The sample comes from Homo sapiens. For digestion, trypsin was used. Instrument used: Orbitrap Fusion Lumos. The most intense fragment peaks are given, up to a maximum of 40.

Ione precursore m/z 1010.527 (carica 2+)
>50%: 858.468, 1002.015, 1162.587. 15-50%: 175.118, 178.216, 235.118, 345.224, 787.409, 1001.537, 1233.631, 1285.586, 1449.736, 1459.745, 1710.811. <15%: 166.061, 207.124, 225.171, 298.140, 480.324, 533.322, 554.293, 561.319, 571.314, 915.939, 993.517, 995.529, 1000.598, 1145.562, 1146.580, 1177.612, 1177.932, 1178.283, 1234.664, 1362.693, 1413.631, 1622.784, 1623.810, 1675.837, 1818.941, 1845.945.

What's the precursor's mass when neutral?
2019.039 Da, the result of (m/z minus 1.00728) times 2.

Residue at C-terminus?
R, that is, arginine.

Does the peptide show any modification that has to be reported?
None.

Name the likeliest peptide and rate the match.
RLQYPELFDSLSPEAVR (secure)

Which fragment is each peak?
175.118 -> y1 | 298.140 -> PEA internal | 345.224 -> y3 | 533.322 -> a4 | 554.293 -> y5-NH3 | 561.319 -> b4 | 571.314 -> y5 | 787.409 -> b6 | 858.468 -> y8 | 1001.537 -> precursor-H2O(2+) | 1002.015 -> precursor-NH3(2+) | 1145.562 -> b9-NH3 | 1162.587 -> b9 | 1233.631 -> y11 | 1362.693 -> b11 | 1449.736 -> b12 | 1459.745 -> y13 | 1622.784 -> y14 | 1675.837 -> b14 | 1845.945 -> b16

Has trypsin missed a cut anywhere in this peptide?
1, after R1.